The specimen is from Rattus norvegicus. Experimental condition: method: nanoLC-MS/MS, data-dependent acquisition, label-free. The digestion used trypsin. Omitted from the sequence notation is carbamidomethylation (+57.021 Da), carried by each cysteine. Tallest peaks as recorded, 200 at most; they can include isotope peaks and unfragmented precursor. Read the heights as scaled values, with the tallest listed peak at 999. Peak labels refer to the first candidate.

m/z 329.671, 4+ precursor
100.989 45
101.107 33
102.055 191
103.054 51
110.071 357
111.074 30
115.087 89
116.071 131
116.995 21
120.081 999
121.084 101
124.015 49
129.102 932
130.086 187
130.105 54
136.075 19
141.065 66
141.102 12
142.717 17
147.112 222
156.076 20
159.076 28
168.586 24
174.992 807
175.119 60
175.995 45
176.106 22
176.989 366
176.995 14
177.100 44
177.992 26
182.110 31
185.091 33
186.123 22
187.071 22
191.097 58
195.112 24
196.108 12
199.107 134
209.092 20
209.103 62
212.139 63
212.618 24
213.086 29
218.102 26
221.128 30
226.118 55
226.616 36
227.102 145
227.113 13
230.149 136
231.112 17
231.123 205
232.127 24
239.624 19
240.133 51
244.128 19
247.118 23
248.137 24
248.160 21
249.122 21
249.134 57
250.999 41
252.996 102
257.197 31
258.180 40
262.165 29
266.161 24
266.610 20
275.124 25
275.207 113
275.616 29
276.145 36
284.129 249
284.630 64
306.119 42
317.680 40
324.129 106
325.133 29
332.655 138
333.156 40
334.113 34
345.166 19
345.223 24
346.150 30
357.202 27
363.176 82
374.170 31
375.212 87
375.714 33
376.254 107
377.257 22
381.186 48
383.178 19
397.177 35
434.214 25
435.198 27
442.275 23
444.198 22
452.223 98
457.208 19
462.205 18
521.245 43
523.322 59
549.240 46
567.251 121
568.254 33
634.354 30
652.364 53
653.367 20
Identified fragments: [(147.112, "y1 +K"), (275.207, "y2 +K"), (376.254, "y3 +T"), (523.322, "y4 +F"), (262.165, "y4²⁺"), (652.364, "y5 +E"), (375.212, "y6²⁺ +P"), (244.128, "b2 +DK"), (381.186, "b3 +H"), (191.097, "b3²⁺"), (452.223, "b4 +A"), (226.616, "b4²⁺"), (567.251, "b5 +D"), (284.129, "b5²⁺"), (332.655, "b6²⁺ +P"), (397.177, "b7²⁺ +E"), (129.102, "y1-H2O"), (130.086, "y1-NH3"), (257.197, "y2-H2O"), (258.180, "y2-NH3"), (634.354, "y5-H2O"), (317.680, "y5-H2O²⁺"), (226.118, "b2-H2O"), (227.102, "b2-NH3"), (363.176, "b3-H2O"), (434.214, "b4-H2O"), (435.198, "b4-NH3"), (218.102, "b4-NH3²⁺"), (549.240, "b5-H2O"), (275.124, "b5-H2O²⁺"), (275.616, "b5-NH3²⁺"), (159.076, "internal AD-CO"), (185.091, "internal DP-CO"), (187.071, "internal AD"), (209.103, "internal HA"), (212.139, "internal TK-H2O"), (213.086, "internal DP"), (221.128, "internal FT-CO"), (230.149, "internal TK"), (231.112, "internal FT-H2O"), (249.122, "internal FT"), (266.161, "internal KH"), (324.129, "internal HAD"), (374.170, "internal PEF"), (101.107, "imm(K)"), (102.055, "imm(E)"), (110.071, "imm(H)"), (120.081, "imm(F)"), (111.074, "imm(H) 13C"), (121.084, "imm(F) 13C"), (130.105, "y1-H2O 13C"), (284.630, "b5²⁺ 13C"), (325.133, "internal HAD 13C"), (333.156, "b6²⁺ 13C"), (375.714, "y6²⁺ 13C"), (377.257, "y3 13C"), (568.254, "b5 13C"), (653.367, "y5 13C")]
Candidates:
1. DKHADPEFTKK (confidence 99%)
Monoisotopic mass: 1314.6568 Da | Share of listed intensity explained: 65% | Bonds covered: 9 of 10 | Precursor neutral mass: 1314.655 Da | Order not shown by the fragments: D1-K2